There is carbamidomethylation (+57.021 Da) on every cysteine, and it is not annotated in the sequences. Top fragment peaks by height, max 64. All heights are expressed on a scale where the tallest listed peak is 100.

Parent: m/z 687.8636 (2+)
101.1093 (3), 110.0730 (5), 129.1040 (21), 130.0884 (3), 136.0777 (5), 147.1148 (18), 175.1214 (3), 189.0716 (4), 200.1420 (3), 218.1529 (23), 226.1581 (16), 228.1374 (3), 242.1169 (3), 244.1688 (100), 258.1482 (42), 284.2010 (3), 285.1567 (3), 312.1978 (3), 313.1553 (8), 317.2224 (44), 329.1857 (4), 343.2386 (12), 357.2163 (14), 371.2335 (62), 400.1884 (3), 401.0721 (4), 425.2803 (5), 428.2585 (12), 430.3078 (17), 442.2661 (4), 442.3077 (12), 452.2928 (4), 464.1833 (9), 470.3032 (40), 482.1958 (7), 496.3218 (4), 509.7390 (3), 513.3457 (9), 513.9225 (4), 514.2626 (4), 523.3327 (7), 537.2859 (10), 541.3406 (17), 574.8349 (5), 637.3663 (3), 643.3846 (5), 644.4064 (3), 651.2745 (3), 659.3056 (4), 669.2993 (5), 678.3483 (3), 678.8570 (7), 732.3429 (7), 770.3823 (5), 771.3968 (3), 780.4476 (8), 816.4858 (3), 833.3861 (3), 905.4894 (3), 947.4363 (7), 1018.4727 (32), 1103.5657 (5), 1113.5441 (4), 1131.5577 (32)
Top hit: (pyro)-QDGPTLHTNAIPK
Confidence in the match: 99%
PTMs: cyclisation to pyroglutamate on the N-terminus
Calculated monoisotopic mass: 1373.6939 Da
Bond coverage: 9 of 12
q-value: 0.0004
Order not fixed by the main ion series: Q1-D2, G3-T5
Peak assignments: y2 244.1688, b11 1131.5577, b10 1018.4727, y1-H2O 129.1040, y1 147.1148, y2-H2O 226.1581, b5-H2O 464.1833, y7 780.4476, b7 732.3429, parent-H2O++ 678.8570, b9 947.4363, b5 482.1958, y6 643.3846, Imm-H 110.0730, a11 1103.5657, y11++ 574.8349, b11-H2O 1113.5441, y1-NH3 130.0884, b10++ 509.7390, Imm-K 101.1093, b8 833.3861, PTL internal 312.1978

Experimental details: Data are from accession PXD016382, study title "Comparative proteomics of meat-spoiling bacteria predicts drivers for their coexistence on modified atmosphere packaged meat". Conditions of this sample: material: bacterial cells; medium: meat simulation medium; time: exponential growth phase. The digesting enzyme was trypsin. Instrument and fragmentation method: Q Exactive HF-X, HCD.